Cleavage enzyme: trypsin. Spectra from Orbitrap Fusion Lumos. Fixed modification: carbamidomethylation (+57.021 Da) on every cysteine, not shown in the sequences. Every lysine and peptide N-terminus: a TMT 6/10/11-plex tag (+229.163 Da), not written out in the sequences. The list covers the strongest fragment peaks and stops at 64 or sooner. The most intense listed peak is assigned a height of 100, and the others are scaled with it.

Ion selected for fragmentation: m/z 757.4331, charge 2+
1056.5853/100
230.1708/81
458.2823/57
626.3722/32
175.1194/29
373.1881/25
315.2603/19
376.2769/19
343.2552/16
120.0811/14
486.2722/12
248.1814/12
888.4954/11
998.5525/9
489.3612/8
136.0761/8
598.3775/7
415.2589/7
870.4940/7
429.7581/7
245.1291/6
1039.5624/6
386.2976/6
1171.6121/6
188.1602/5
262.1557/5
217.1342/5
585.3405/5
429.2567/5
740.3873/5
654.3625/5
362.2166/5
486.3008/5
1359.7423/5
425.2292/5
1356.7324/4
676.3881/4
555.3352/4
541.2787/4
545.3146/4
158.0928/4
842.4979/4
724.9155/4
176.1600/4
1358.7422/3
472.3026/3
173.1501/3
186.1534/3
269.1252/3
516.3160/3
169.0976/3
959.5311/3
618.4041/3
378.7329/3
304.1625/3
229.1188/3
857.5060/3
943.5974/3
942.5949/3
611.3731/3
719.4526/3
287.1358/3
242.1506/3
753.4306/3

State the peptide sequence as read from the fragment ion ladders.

In neutral form, the 2+ precursor at m/z 757.4331 has a mass of 1512.852 Da.

Stepping through the y ions from the C-terminus, beginning from water plus a proton (19.018):
y1 175.1194: +156.1016 = R
y2 304.1625: +129.0431 = E
y4 516.3160: +212.1535 = perhaps L/I + V (order unknown)
y? 888.4954: +372.1794 = unidentified residues
y? 959.5311: +71.0357 = A
y? 1056.5853: +97.0542 = P
y? 1171.6121: +115.0268 = D
Intact peptide (MH+) less the final y ion: 342.25 = L/I with the terminal +229.16

b ladder, starting at 1.007 for a proton, read from the N-terminus:
b1 343.2552: +342.2479 = L/I with the terminal +229.16
b2 458.2823: +115.0271 = D
b3 555.3352: +97.0529 = P
b4 626.3722: +71.0370 = A
b6 870.4940: +244.1218 = perhaps F + P, or L/I + M (order unknown)
b7 998.5525: +128.0585 = Q

Together the steps give LDPA[244.1218]Q[212.1535]ER, with each open stretch written as its mass. Leu and Ile weigh the same, so both are written L.

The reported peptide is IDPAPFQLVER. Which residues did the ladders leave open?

Gap 244.1218 -> PF (244.121)
Gap 212.1535 -> LV (212.152)
Calculated mass 1512.850 Da; observed 1512.852 Da.

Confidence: near certain, 99%
Fragment assignments:
120.0811 F immonium
158.0928 y1-17
169.0976 internal-PA
175.1194 y1
217.1342 internal-PF-28
229.1188 internal-VE
230.1708 intact tag
242.1506 internal-QL
245.1291 internal-PF
287.1358 y2-17
304.1625 y2
315.2603 a1
343.2552 b1
373.1881 internal-PFQ
458.2823 b2
486.2722 internal-PFQL
516.3160 y4
541.2787 internal-PAPFQ
555.3352 b3
585.3405 internal-PFQLV
598.3775 a4
626.3722 b4
654.3625 internal-PAPFQL
842.4979 a6
870.4940 b6
888.4954 y7
959.5311 y8
998.5525 b7
1039.5624 y9-17
1056.5853 y9
1171.6121 y10